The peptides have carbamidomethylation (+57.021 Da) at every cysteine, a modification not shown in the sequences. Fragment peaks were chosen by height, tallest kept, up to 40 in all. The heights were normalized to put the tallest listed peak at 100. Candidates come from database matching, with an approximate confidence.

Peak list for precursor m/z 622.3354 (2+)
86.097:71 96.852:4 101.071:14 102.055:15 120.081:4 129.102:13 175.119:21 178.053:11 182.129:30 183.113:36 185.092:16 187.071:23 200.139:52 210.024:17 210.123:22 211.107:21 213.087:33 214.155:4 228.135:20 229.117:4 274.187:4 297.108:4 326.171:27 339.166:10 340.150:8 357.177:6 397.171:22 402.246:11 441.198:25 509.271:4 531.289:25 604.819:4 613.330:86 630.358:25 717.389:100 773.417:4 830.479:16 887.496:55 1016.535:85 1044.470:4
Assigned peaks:
175.119: y1+
274.187: y2+
402.246: y3+
531.289: y4+
630.358: y5+
717.389: y6+
830.479: y7+
887.496: y8+
1016.535: y9+
228.135: b2+
357.177: b3+
210.123: b2-H2O+
211.107: b2-NH3+
339.166: b3-H2O+
340.150: b3-NH3+
397.171: b4-NH3+
509.271: b5-H2O+
101.071: a1+
200.139: a2+
613.330: parent-H2O++
187.071: internal EG
229.117: internal VE
86.097: imm. L/I
102.055: imm. E
Top candidate: QVEGLSVEQVR
Chance of being right: 0.99
Other candidates: none
Modifications: none
Calculated mass: 1242.6568 Da
Mass error: -0.5 ppm
Bonds covered: 9 of 10
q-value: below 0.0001
Protein: Insulinase family protein (PA0371, Q9I6C3)
Measured neutral mass: 1242.656 Da
Order taken from the database: Q1-V2

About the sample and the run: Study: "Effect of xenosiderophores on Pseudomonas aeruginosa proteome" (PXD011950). The sample was sourced from Pseudomonas aeruginosa PAO1. The sample: strain: PAO1; material: cell lysate; medium: iron-starvation medium. The peptides come from proteins digested with trypsin. For these measurements the instrument was Q Exactive.